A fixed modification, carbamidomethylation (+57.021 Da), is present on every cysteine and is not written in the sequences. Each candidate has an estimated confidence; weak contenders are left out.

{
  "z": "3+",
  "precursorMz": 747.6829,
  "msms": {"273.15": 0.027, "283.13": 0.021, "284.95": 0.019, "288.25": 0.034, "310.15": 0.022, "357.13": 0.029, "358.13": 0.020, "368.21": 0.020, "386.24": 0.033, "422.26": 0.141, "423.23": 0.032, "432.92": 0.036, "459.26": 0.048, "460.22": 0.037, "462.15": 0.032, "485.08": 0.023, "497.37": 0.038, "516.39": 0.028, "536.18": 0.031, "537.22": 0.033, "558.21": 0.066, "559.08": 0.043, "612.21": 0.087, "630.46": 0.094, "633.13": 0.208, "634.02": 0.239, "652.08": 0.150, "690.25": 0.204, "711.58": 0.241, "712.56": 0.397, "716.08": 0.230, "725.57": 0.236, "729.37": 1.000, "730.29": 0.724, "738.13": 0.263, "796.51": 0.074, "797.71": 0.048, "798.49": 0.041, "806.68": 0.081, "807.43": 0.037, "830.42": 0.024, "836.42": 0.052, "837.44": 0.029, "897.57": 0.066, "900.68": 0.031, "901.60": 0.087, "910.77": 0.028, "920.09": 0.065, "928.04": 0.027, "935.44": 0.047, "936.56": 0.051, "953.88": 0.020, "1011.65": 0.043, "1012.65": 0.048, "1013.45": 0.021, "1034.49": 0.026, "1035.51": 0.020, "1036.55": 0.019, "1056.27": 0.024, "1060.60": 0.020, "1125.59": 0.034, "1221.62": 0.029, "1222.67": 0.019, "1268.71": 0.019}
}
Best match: ISNAN(deam)EISANTNNTCTISTSK
Certainty: 0.70
Also possible: ISN(deam)ANEISANTNNTCTISTSK (0.10)
Measured neutral mass: 2240.027 Da
Fragment annotation under the best match: 422.26 = y4, 796.51 = y7, 897.57 = y8, 1011.65 = y9, 1125.59 = y10, 806.68 = y15^2, 386.24 = b4, 630.46 = b6, 830.42 = b8, 901.60 = b9, 910.77 = b17^2, 612.21 = b6-18, 725.57 = b7-18, 423.23 = y4 13C, 797.71 = y7 13C

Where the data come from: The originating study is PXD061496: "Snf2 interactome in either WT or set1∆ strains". The sample was prepared from Saccharomyces cerevisiae. Conditions of this sample: material: Snf2-GFP affinity purification; extract: GFP nanobody pull-down, in-gel trypsin digest. The proteins underwent trypsin digestion. Acquisition was done on Orbitrap Fusion. Fragments were measured at unit resolution, so match them within 0.5 m/z.